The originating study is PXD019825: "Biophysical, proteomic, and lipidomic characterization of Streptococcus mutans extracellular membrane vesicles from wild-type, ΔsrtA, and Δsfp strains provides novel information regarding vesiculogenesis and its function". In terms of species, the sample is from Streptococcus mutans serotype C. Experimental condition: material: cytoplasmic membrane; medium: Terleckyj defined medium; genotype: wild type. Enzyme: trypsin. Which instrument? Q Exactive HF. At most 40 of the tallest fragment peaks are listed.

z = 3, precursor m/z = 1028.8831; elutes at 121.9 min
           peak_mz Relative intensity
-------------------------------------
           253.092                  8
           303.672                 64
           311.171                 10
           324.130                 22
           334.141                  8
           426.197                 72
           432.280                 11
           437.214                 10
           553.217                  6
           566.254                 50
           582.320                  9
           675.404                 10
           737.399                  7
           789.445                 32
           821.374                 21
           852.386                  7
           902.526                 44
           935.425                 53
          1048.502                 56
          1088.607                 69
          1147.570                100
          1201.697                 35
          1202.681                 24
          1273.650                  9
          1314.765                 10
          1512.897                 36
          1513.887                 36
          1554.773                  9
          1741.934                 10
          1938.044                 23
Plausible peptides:
1. DHAIEPSANLVPVNDPTLLWINSGVATLK | 99%
Modified residues: none
Formula: C139H222N36O43
Calculated mass: 3083.6291 Da
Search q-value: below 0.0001
Protein: Alanine--tRNA ligase (alaS, Q8CWY0)
Labelled peaks: 253.092: b(2), 311.171: PVN internal, 324.130: b(3), 426.197: PVND internal, 432.280: y(4), 437.214: b(4), 566.254: b(5), 582.320: PSANLV internal, 675.404: y(7), 789.445: y(8), 821.374: b(8), 902.526: y(9), 935.425: b(9), 1048.502: b(10), 1088.607: y(10), 1147.570: b(11), 1201.697: y(11), 1202.681: y(23)-18^2+, 1314.765: y(12), 1512.897: y(14), 1554.773: b(15)-18, 1741.934: y(16), 1938.044: y(18)